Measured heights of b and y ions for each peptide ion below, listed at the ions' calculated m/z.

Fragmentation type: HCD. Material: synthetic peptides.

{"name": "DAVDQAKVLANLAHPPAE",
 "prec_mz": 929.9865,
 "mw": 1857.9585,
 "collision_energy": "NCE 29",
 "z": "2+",
 "mz_values": [413.203,1032.547,1446.770,316.150,550.262,827.426,1131.616,600.262,919.463,723.889,856.460,286.140,529.225,729.907,772.415,787.420,848.426,872.473,940.510,1259.711,187.071,401.167,1309.711,621.299,728.357,734.383,836.954,1011.547,1125.590,1330.748],
 "intensity_values": [100,9,9,8,8,8,8,7,7,6,5,4,4,4,4,4,4,4,4,4,3,3,3,2,2,2,2,2,2,2],
 "ion": ["y4","y10","b14","y3","y5","b8","y11","b6","y9","b14^2","b17^2","b3","b5","y14^2","b15^2","y15^2","y8","y17^2","b9","y12","b2","b4","b13","y6","b7","y7","y16^2","b10","b11","y13"]}

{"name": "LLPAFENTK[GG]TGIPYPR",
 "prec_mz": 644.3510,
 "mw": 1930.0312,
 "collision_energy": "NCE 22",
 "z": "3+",
 "mz_values": [852.939,532.288,227.175,803.441,702.393,266.648,768.894,804.412,645.372,272.172,523.293,630.838,643.841,695.360],
 "intensity_values": [100,47,18,9,8,7,5,5,4,2,1,1,1,1],
 "ion": ["y14^2","y4","b2","y7","y6","y4^2","y12^2","y13^2","y5","y2","y8^2","y10^2","b11^2","y11^2"]}

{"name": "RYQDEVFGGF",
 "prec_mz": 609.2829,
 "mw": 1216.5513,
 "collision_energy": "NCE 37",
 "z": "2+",
 "mz_values": [166.086,692.300,791.368,563.257,223.108,938.437,995.458,1052.480,280.129,427.198,448.230,320.172,346.654],
 "intensity_values": [100,92,62,46,40,20,19,19,12,5,5,4,1],
 "ion": ["y1","b5","b6","b4","y2","b7","b8","b9","y3","y4","b3","b2","b5^2"]}

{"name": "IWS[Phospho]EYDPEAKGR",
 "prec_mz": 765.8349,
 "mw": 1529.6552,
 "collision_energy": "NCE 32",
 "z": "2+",
 "mz_values": [657.368,772.395,935.458,300.171,1064.501,232.140,431.272,1231.499,329.188,360.235,175.119,468.233,560.315,467.169,532.754,616.253,709.293,874.302],
 "intensity_values": [100,24,20,17,10,9,9,8,5,5,4,3,3,2,2,2,1,1],
 "ion": ["y6","y7","y8","b2","y9","y2","y4","y10","y6^2","y3","y1","y8^2","y5","b3","y9^2","y10^2","y11^2","b6"]}

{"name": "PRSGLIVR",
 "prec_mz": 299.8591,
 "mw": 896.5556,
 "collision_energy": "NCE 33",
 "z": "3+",
 "mz_values": [274.187,175.119,398.215,387.271,511.299,254.161,341.193,400.759,199.611,500.355,171.100,557.377,644.409,127.584],
 "intensity_values": [100,90,78,53,32,22,8,7,4,3,2,2,2,1],
 "ion": ["y2","y1","b4","y3","b5","b2","b3","y7^2","b4^2","y4","b3^2","y5","y6","b2^2"]}

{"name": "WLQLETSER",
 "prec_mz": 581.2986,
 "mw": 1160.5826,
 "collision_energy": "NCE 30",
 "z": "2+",
 "mz_values": [862.427,734.368,621.284,975.511,492.241,428.229,300.171,175.119,391.194,431.717],
 "intensity_values": [100,67,39,28,25,23,22,20,9,8],
 "ion": ["y7","y6","y5","y8","y4","b3","b2","y1","y3","y7^2"]}

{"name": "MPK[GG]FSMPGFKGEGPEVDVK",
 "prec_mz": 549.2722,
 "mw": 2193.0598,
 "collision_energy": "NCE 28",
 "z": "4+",
 "mz_values": [679.851,453.570,246.181,705.339,836.379,631.325,929.457,688.347,147.113,743.393,460.277,529.280,602.814,745.371,353.173,361.208,418.693,471.238,589.319,618.307,633.312,686.372,754.855,343.690,655.996,803.381,872.436,1057.552],
 "intensity_values": [100,36,20,16,15,12,9,8,5,5,4,3,3,3,2,2,2,2,2,2,2,2,2,1,1,1,1,1],
 "ion": ["y13^2","y13^3","y2","b5","b6","y12^2","y9","y18^3","y1","y7","y4","y10^2","y11^2","y14^2","b5^2","y3","b6^2","b3","y5","b4","b10^2","y6","b13^2","y6^2","y17^3","b14^2","y8","y10"]}

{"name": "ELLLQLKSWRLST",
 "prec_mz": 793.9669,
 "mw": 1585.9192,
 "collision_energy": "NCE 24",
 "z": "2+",
 "mz_values": [749.394,243.134,356.218,616.362,672.904,734.438,877.489,990.573,1118.632,597.361,634.380],
 "intensity_values": [100,67,67,67,67,67,67,67,67,33,33],
 "ion": ["y6","b2","b3","y10^2","y11^2","b12^2","y7","y8","y9","b5","b10^2"]}

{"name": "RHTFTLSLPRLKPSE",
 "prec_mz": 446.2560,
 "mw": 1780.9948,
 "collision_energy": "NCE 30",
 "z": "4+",
 "mz_values": [620.867,570.343,294.167,513.801,332.145,395.215,198.111,826.478,1026.594,148.060,147.587,542.283,414.247,694.401,322.169,413.743,643.331,271.645,470.285,235.092,725.936,939.562,422.227,1139.678,378.711,380.564,460.240,545.654],
 "intensity_values": [100,81,80,78,58,57,39,37,33,26,24,20,19,19,18,17,17,14,14,13,5,5,4,4,3,3,3,3],
 "ion": ["y11^2","y10^2","b2","y9^2","y3","b3","b3^2","y7","y9","y1","b2^2","b4","y11^3","y12^2","b5^2","y7^2","b5","b4^2","y8^2","y2","b12^2","y8","b7^2","y10","b6^2","y10^3","y4","b14^3"]}

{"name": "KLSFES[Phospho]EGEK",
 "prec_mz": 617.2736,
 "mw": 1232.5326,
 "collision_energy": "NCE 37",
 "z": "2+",
 "mz_values": [333.177,147.113,242.186,462.219,992.361,276.155,329.218,629.218,772.328,1105.445],
 "intensity_values": [100,89,56,33,22,17,11,6,6,6],
 "ion": ["y3","y1","b2","y4","y8","y2","b3","y5","b6","y9"]}

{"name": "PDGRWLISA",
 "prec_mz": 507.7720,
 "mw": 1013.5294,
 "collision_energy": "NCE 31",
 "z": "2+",
 "mz_values": [725.373,177.087,363.190,838.457,917.484,802.457,419.732,612.289,463.248,213.087,426.210,306.648,925.489,290.171],
 "intensity_values": [100,59,53,46,44,20,12,12,9,8,8,7,4,3],
 "ion": ["b6","y2","b6^2","b7","y8","y7","b7^2","b5","b8^2","b2","b4","b5^2","b8","y3"]}

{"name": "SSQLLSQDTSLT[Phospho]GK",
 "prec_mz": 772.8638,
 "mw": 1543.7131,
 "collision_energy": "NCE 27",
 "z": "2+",
 "mz_values": [1016.430,416.214,1129.514,303.130,529.298,1242.598,801.339,465.202,686.312,385.148,585.264,616.330,685.832,929.398,204.134,147.113,175.071,744.389,621.802],
 "intensity_values": [100,59,53,33,25,21,18,11,11,9,9,7,7,6,4,3,3,3,2],
 "ion": ["y9","b4","y10","b3","b5","y11","y7","y8^2","y6","y3","y5","b6","y12^2","y8","y2","y1","b2","b7","y11^2"]}